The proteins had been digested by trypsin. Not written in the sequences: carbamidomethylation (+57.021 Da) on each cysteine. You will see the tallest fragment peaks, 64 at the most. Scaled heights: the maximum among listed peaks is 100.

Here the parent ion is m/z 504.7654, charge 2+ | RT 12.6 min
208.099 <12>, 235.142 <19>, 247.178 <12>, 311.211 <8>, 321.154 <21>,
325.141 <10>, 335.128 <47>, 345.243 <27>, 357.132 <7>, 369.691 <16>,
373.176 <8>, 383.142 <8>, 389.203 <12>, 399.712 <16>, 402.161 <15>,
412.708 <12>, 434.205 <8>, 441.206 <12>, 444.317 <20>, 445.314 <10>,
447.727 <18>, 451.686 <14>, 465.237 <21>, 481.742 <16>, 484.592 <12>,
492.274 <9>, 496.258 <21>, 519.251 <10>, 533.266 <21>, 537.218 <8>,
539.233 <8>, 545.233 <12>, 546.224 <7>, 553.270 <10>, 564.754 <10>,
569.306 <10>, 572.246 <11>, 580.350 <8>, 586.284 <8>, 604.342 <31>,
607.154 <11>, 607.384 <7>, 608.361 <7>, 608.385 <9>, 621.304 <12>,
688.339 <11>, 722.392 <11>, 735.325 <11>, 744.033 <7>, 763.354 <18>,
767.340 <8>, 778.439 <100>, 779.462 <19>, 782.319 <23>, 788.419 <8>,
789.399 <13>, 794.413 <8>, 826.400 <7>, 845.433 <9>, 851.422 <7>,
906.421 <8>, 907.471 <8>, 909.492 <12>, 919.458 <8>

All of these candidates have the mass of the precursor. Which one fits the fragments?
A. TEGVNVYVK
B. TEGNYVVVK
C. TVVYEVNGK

Answer: B

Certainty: almost certain
Fragment matches: y3 (345.24); b4 (402.16); y4 (444.32); prec-NH3++ (496.26); y5 (607.38); b7 (763.35); y7 (778.44); y8 (907.47)